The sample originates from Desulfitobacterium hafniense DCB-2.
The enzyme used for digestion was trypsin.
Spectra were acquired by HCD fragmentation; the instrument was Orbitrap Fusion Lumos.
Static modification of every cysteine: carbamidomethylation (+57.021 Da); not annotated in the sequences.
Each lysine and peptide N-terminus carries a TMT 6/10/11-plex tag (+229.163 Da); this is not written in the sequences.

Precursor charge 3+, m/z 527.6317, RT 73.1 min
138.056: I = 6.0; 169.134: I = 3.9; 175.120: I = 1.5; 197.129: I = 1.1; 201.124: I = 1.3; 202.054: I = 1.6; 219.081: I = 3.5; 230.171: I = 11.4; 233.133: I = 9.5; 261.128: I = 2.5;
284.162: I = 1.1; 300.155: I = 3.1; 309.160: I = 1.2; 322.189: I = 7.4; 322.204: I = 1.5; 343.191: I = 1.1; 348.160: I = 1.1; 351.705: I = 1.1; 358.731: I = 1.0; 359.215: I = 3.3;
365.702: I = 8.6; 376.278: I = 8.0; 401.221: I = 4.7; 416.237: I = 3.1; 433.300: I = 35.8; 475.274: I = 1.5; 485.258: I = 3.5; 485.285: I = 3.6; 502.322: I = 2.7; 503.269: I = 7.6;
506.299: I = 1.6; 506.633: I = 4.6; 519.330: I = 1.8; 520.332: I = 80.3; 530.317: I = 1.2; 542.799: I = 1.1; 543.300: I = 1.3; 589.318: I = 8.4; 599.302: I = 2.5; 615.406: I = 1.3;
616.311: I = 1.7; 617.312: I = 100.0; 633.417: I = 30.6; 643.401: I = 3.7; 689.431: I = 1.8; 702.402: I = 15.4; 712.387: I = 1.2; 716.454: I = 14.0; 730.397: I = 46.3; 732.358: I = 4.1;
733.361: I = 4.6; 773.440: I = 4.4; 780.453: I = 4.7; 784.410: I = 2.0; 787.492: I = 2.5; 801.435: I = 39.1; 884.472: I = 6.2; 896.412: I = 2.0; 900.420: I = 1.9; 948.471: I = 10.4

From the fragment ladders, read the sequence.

The precursor, m/z 527.6317 with charge state 3+, has neutral mass 1579.873 Da.

The y ladder begins at 19.018 (water plus a proton) and is read from the C-terminus:
y1 376.278: +357.260 = K(+229.16)
y2 433.300: +57.022 = G
y3 520.332: +87.032 = S
y4 633.417: +113.085 = L/I
y5 780.453: +147.036 = M(+15.99)
Between the last y ion and the whole peptide (MH+): 800.43 = residues left unassigned

b series read N-terminus first; origin at a proton (1.007):
b1 359.215: +358.208 = E with the terminal +229.16
b2 416.237: +57.022 = G
b3 503.269: +87.032 = S
b4 617.312: +114.043 = N
b5 730.397: +113.085 = L/I
b6 801.435: +71.038 = A
b7 948.471: +147.036 = M(+15.99)

The match is EGSNLAM[Oxidation]ISGK (calculated mass 1579.865 Da). The steps do not tell L from I, so the letters chosen there are not shown by the ladders.

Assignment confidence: confident
Marked peaks: 201.124 internal-IS, 219.081 internal-AM[Oxidation], 230.171 tag ion, 233.133 internal-M[Oxidation]I-CO, 261.128 internal-M[Oxidation]I, 348.160 internal-M[Oxidation]IS, 359.215 b1+, 376.278 y1+, 416.237 b2+, 433.300 y2+, 475.274 a3+, 485.258 b3-H2O+, 502.322 y3-H2O+, 503.269 b3+, 506.299 precursor-CH4SO+++, 520.332 y3+, 589.318 a4+, 599.302 b4-H2O+, 615.406 y4-H2O+, 617.312 b4+, 633.417 y4+, 702.402 a5+, 712.387 b5-H2O+, 716.454 y5-CH4SO+, 730.397 b5+, 773.440 a6+, 780.453 y5+, 784.410 b6-NH3+, 787.492 y6-CH4SO+, 801.435 b6+, 884.472 b7-CH4SO+, 948.471 b7+